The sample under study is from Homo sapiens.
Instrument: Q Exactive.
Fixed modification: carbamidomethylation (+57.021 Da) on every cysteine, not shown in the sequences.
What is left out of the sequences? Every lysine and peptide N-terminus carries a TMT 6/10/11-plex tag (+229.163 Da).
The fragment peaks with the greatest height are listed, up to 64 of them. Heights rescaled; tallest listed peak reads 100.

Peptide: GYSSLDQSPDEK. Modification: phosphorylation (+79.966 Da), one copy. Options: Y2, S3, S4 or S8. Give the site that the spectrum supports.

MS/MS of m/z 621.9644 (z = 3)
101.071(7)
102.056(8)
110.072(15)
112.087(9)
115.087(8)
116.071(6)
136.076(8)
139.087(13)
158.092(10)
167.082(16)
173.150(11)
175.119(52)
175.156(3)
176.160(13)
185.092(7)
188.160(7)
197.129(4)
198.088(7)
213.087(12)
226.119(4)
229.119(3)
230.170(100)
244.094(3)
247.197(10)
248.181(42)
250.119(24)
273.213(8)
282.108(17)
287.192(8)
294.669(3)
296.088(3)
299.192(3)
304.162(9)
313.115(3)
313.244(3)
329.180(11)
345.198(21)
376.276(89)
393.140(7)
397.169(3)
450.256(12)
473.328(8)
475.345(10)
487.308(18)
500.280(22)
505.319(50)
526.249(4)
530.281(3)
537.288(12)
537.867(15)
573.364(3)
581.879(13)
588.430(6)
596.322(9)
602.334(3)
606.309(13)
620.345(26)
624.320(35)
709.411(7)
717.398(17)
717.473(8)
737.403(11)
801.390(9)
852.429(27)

The modification is placed on S8, which gives GYSSLDQS(+79.97)PDEK. Localization to S8 is in line with b4 at 624.320, b5 at 737.403 and b6 at 852.429; localization to S4 is not. Checked against b3 at 537.288, b5 at 737.403 and b6 at 852.429: S8 fits, no fit for S3. b2 at 450.256, b3 at 537.288 and b6 at 852.429: consistent with S8, not with Y2.

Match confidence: secure, 99%
Labelled peaks:
ion	m/z
immonium Q	101.071
immonium E	102.056
immonium Y	136.076
cleaved tag	230.170
b1	287.192
y1	376.276
b2	450.256
y2-H2O	487.308
y2	505.319
b3	537.288
a4	596.322
y3-H2O	602.334
b4-H2O	606.309
y3	620.345
b4	624.320
a5	709.411
y4	717.398
b5	737.403
b6	852.429